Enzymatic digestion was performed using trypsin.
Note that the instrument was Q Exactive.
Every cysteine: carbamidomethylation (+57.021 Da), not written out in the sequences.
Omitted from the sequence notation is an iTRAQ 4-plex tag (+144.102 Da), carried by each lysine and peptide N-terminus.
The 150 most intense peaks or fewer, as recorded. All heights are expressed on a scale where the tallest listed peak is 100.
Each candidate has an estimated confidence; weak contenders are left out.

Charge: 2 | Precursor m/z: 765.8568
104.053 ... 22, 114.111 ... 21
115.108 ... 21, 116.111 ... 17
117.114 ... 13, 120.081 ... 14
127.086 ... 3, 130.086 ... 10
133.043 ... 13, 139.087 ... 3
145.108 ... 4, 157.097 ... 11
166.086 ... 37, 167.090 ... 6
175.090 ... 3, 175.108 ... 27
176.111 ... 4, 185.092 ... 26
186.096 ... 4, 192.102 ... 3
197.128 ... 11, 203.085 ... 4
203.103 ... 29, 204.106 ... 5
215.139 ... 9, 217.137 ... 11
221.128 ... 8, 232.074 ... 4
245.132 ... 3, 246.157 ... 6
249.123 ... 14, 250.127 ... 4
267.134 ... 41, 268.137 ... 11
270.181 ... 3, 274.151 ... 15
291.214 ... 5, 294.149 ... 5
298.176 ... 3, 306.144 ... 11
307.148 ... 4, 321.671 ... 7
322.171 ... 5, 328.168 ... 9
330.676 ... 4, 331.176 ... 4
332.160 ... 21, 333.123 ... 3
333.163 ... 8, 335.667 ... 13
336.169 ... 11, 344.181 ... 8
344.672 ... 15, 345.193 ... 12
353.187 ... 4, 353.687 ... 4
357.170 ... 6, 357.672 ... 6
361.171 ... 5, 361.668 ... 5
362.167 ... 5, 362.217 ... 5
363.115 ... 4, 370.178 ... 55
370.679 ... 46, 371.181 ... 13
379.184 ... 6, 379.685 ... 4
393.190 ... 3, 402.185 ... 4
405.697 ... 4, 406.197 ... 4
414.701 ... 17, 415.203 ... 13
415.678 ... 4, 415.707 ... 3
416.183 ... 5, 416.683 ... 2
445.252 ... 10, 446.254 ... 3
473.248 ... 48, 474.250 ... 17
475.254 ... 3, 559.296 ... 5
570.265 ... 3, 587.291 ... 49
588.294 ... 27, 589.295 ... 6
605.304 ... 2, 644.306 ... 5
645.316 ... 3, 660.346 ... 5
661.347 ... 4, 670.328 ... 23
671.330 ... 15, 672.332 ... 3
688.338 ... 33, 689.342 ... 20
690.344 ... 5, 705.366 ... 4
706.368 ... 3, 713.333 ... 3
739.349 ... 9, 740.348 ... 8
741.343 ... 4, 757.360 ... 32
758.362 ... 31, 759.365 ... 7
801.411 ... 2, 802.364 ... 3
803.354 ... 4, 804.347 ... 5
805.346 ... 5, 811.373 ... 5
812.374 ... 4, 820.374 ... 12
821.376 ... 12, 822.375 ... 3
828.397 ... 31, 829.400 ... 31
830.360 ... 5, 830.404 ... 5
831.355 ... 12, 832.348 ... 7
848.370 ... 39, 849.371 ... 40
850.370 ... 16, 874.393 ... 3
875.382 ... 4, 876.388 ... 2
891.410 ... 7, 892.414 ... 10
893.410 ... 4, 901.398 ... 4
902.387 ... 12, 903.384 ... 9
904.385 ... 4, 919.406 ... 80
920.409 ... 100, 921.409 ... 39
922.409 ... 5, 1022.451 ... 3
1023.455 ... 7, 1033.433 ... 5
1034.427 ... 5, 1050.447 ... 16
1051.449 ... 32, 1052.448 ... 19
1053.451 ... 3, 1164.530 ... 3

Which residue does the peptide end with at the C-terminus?
Phenylalanine (F).

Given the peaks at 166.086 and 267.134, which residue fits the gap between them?
The gap is 101.048, which matches threonine (T), residue mass 101.048.

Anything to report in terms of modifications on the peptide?
No modification to report.

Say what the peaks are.
166.09 y1 +F
267.13 y2 +T
274.15 b1 +E
345.19 b2 +A
473.25 b3 +Q
587.29 b4 +N
688.34 b5 +T
848.37 b6 +C
919.41 b7 +A
1050.45 b8 +M
249.12 y2-H2O
570.27 b4-NH3
670.33 b5-H2O
830.36 b6-H2O
901.40 b7-H2O
902.39 b7-NH3
246.16 a1
445.25 a3
559.30 a4
660.35 a5
820.37 a6
891.41 a7
1022.45 a8
333.12 int. TCA
363.12 int. CAM
104.05 imm M
120.08 imm F
133.04 imm C(cam)
145.11 tag ion
114.11 reporter ion
115.11 reporter ion
116.11 reporter ion
117.11 reporter ion
167.09 y1 iso1
250.13 y2-H2O iso1
268.14 y2 iso1
446.25 a3 iso1
474.25 b3 iso1
475.25 b3 iso2
588.29 b4 iso1
589.30 b4 iso2
661.35 a5 iso1
671.33 b5-H2O iso1
672.33 b5-H2O iso2
689.34 b5 iso1
690.34 b5 iso2
821.38 a6 iso1
822.38 a6 iso2
849.37 b6 iso1
850.37 b6 iso2
903.38 b7-NH3 iso1
904.39 b7-NH3 iso2

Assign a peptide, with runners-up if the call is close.
EAQNTCAMLTTF
Certainty: 99%

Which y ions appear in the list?
y1 and y2.